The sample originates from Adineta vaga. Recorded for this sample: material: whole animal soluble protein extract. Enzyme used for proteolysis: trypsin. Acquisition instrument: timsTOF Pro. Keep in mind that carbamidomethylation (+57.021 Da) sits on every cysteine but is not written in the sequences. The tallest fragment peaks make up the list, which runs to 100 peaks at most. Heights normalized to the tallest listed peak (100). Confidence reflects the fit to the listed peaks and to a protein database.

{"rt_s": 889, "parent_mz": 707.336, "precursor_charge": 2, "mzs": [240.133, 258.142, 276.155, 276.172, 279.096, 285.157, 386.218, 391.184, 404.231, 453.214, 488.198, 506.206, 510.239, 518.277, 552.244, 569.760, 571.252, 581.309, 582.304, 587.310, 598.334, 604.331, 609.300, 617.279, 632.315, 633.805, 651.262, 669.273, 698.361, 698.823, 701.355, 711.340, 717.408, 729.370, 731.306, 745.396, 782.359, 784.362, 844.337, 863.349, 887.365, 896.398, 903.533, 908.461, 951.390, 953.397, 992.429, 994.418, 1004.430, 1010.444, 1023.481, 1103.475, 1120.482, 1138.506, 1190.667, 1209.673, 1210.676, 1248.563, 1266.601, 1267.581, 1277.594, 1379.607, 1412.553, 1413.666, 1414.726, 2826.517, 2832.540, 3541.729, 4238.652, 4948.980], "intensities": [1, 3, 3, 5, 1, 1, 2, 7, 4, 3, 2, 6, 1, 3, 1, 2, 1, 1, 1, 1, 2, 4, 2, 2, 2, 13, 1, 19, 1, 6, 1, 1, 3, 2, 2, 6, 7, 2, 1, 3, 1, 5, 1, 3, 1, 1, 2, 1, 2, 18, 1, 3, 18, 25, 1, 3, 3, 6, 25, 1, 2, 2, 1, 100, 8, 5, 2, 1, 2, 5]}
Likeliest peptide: FKQNNIYDDEK
Confidence in the match: 99%
Other possibilities: nothing close
Chemical formula: C62H92N16O22
Matched intensity: 78%
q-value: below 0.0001
Observed mass: 1412.657 Da
Explained peaks: 258.142 = y2-H2O; 276.155 = y2; 276.172 = b2; 279.096 = int YD; 386.218 = b3-H2O; 391.184 = y3; 404.231 = b3; 488.198 = y4-H2O; 506.206 = y4; 518.277 = b4; 569.760 = b9++; 632.315 = b5; 633.805 = y10++; 651.262 = y5-H2O; 669.273 = y5; 698.823 = precursor-NH3++; 717.408 = a6; 745.396 = b6; 782.359 = y6; 896.398 = y7; 908.461 = b7; 992.429 = y8-H2O; 1010.444 = y8; 1023.481 = b8; 1120.482 = y9-H2O; 1138.506 = b9; 1248.563 = y10-H2O; 1266.601 = y10; 1267.581 = b10; 1413.666 = precursor